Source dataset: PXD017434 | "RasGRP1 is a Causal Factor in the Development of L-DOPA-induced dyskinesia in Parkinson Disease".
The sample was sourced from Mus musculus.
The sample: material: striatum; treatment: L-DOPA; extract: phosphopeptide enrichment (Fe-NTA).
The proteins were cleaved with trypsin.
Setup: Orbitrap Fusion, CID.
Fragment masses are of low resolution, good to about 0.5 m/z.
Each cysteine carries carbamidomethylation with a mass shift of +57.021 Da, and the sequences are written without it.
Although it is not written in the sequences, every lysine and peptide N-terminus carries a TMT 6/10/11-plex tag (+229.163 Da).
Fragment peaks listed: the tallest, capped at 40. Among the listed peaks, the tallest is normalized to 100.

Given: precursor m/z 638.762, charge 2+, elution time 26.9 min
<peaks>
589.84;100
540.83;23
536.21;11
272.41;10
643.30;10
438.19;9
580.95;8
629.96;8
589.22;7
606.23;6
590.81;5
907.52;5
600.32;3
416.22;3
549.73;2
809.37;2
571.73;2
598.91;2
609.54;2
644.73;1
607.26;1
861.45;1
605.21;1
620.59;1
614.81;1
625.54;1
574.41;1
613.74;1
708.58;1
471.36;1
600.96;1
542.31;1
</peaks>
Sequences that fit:
1. ADSAS(ph)PS(ph)PR, 98%
Modifications: phosphorylation on S5 and phosphorylation on S7
Chemical formula: C43[13C]4H80N13[15N]O23P2
Monoisotopic mass: 1275.5101 Da
Intensity explained: 67%
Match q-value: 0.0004
Source protein: G protein-regulated inducer of neurite outgrowth 1 (Gprin1, Q3UNH4)
Position in protein: 616-624
Organism: Mus musculus
Observed mass: 1275.509 Da
Marked peaks: [(272.41, "y2"), (416.22, "b2"), (438.19, "y4-H3PO4"), (536.21, "y4"), (589.84, "prec-H3PO4^2"), (605.21, "y5-H3PO4"), (629.96, "prec-H2O^2"), (643.30, "b5-H3PO4"), (907.52, "b7-H3PO4")]